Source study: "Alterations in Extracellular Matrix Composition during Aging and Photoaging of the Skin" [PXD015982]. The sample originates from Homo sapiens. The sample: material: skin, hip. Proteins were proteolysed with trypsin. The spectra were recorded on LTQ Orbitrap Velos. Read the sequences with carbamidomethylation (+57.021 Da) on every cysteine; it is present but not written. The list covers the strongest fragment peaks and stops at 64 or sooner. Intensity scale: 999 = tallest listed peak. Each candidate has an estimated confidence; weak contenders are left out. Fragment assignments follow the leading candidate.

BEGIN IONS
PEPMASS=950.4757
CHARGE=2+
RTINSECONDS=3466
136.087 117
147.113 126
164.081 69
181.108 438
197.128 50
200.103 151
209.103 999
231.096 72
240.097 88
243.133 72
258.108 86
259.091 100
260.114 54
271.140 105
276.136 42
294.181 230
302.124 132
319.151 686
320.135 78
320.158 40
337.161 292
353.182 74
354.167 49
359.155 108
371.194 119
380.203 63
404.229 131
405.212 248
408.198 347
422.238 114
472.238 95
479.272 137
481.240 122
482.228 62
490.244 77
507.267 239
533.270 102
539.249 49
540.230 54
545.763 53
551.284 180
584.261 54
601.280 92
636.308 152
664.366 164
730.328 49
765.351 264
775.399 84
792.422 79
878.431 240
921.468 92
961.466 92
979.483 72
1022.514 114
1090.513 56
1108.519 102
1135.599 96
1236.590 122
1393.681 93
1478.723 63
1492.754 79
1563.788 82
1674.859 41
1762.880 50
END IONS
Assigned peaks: 147.113 y1; 294.181 y2; 422.238 y3; 551.284 y4; 664.366 y5; 792.422 y6; 921.468 y7; 1022.514 y8; 1135.599 y9; 1393.681 y11; 1492.754 y12; 1563.788 y13; 1762.880 y15; 209.103 b2; 337.161 b3; 408.198 b4; 507.267 b5; 636.308 b6; 765.351 b7; 878.431 b8; 979.483 b9; 490.244 b9^2; 1108.519 b10; 1236.590 b11; 1478.723 b13; 404.229 y3-18; 405.212 y3-17; 533.270 y4-18; 775.399 y6-17; 319.151 b3-18; 320.135 b3-17; 961.466 b9-18; 481.240 b9-18^2; 1090.513 b10-18; 545.763 b10-18^2; 181.108 a2; 380.203 a4; 479.272 a5; 200.103 int. AQ; 231.096 int. TE; 240.097 int. EQ-18; 243.133 int. EL; 258.108 int. EQ; 259.091 int. EE; 271.140 int. AQA; 276.136 int. QF; 353.182 int. EQL-18; 359.155 int. TEQ; 371.194 int. EQL; 472.238 int. LTEQ
Putative peptide: HAQAVEELTEQLEQFK
Certainty: 99%
PTMs: none
Molecular formula: C83H130N22O29
Theoretical neutral mass: 1898.9374 Da
Matched intensity: 90%
Protein: Myosin-11 (MYH11, P35749)
Organism: Homo sapiens
Order not shown by the fragments: none